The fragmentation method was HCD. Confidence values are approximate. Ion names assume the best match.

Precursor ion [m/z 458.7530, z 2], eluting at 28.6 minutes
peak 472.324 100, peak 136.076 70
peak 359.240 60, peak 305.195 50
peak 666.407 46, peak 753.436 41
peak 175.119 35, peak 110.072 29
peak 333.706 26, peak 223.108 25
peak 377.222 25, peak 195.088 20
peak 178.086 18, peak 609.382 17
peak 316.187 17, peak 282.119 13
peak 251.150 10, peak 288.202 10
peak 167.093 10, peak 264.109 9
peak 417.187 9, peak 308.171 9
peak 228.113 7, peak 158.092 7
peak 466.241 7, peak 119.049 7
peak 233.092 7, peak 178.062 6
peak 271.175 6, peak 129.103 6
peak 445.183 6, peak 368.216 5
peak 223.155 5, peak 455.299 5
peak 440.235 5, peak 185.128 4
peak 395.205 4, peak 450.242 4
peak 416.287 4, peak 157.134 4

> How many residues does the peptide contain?
8 residues long.

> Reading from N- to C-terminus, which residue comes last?
Residue: arginine (R).

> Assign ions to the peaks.
y1+ +R = 175.119 | y2+ +L = 288.202 | y3+ +A = 359.240 | y4+ +L = 472.324 | y5+ +H = 609.382 | y5++ = 305.195 | y6+ +G = 666.407 | y6++ = 333.706 | y7+ +S = 753.436 | y7++ = 377.222 | b4+ = 445.183 | y1-NH3+ = 158.092 | y2-NH3+ = 271.175 | y4-NH3+ = 455.299 | y7-H2O++ = 368.216 | b2-H2O+ = 233.092 | a2+ = 223.108 | a4+ = 417.187 | precursor-NH3++ = 450.242 | LA-CO internal = 157.134 | GH-CO internal = 167.093 | LA internal = 185.128 | GH internal = 195.088 | HL-CO internal = 223.155 | HL internal = 251.150 | SGH-H2O internal = 264.109 | SGH internal = 282.119 | GHL internal = 308.171 | SGHL internal = 395.205 | imm H = 110.072 | imm Y = 136.076

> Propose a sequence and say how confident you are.
YSGHLALR
Match probability: 99%
Other candidates: -